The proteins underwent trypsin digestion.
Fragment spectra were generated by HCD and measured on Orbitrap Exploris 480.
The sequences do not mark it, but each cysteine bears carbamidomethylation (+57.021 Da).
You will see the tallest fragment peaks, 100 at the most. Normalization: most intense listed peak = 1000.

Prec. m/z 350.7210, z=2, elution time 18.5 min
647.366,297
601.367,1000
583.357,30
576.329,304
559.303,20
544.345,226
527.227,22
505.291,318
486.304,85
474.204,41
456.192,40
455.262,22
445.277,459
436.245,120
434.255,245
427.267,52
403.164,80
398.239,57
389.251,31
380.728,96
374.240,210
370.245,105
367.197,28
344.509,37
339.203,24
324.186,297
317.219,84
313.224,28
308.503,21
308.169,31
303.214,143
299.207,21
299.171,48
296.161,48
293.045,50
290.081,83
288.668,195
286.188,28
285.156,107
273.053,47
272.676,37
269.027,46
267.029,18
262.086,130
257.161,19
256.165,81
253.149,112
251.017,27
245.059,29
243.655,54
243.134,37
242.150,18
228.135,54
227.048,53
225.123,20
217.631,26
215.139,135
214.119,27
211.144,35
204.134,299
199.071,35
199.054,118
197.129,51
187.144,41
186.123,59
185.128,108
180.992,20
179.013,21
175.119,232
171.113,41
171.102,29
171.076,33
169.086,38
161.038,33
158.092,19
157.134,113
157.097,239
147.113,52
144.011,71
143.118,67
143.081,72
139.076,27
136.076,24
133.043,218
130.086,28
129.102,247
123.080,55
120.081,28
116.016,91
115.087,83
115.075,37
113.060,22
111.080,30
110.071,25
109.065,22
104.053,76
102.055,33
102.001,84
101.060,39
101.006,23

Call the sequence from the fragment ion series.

Precursor neutral mass is 699.427 Da (m/z 350.7210, charge state 2+).

y-ion series, C-terminus onward, starting at 19.018 (water plus a proton):
y1 147.113: +128.095 = K
y2 204.134: +57.021 = G
y3 317.219: +113.085 = L/I
y4 374.240: +57.021 = G
y5 445.277: +71.037 = A
y6 544.345: +99.068 = V
y7 601.367: +57.022 = G
How far from the last y ion to MH+? 99.07 = V

From a start of one proton (1.007), the b ions read from the N-terminal end:
b(n) 157.097: +156.090 = a mass that would fit R, or G + V
b(n) 256.165: +99.068 = V

matched_peptide = VGVAGIGK; calculated_mass = 699.428 Da. These steps cannot tell L from I.

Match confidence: 0.99
Peak assignments: y1 at 147.113, y2 at 204.134, y3 at 317.219, y4 at 374.240, y5 at 445.277, y6 at 544.345, y6^2 at 272.676, y7 at 601.367, b2 at 157.097, b3 at 256.165, y1-NH3 at 130.086, y2-H2O at 186.123, y3-H2O at 299.207, a2 at 129.102, GVA internal at 228.135, AGI internal at 242.150, GVAG internal at 285.156, AGIG internal at 299.171
Probably mixed in: CELAAAMKR (3+), giving y1 at 175.119, b2 at 290.081, y2 at 303.214, b3 at 403.164, y3 at 434.255, b4 at 474.204, y4 at 505.291, y5 at 576.329, y6 at 647.366